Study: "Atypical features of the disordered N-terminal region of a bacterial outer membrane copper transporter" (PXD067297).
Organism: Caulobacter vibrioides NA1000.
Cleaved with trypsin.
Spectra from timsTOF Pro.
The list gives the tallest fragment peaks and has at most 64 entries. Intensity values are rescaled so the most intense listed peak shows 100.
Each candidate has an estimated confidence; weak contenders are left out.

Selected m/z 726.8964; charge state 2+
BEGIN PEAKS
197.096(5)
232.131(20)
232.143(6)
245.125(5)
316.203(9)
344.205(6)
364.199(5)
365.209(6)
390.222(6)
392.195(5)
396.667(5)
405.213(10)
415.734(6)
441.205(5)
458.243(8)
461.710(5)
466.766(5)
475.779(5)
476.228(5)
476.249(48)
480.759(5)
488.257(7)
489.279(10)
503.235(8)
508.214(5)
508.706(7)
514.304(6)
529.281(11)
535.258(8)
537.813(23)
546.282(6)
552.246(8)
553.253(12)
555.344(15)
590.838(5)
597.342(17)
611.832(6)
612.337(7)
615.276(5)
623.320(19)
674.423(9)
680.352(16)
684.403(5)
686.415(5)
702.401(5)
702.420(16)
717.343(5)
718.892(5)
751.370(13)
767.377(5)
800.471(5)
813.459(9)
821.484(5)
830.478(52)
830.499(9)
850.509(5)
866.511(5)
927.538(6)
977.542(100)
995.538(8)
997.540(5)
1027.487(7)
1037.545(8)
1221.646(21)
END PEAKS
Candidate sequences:
* ALLKEFQFPFVN | almost certain, 99%
Elemental formula: C72H105N15O17 | Calculated mass: 1451.7813 Da | Mass error: -2.1 ppm | Intensity explained: 60% | Backbone bonds with an ion: 7 of 11 | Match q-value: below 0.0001 | Protein: Large ribosomal subunit protein uL5 (rplE, B8H4E6) | Residues: 174-185 | Taxon: Caulobacter vibrioides | Order not shown by the fragments: A1-K4, V11-N12
Peak identities: 232.131 [y_2], 392.195 [int. FPF], 405.213 [int. KEF], 415.734 [b_7++], 476.249 [y_4], 480.759 [b_8-NH3++], 489.279 [b_8++], 529.281 [b_9-NH3++], 537.813 [b_9++], 552.246 [int. EFQF], 555.344 [b_5], 623.320 [y_5], 674.423 [a_6], 684.403 [b_6-H2O], 702.420 [b_6], 751.370 [y_6], 813.459 [b_7-NH3], 830.478 [b_7], 977.542 [b_8], 1027.487 [y_8], 1221.646 [b_10]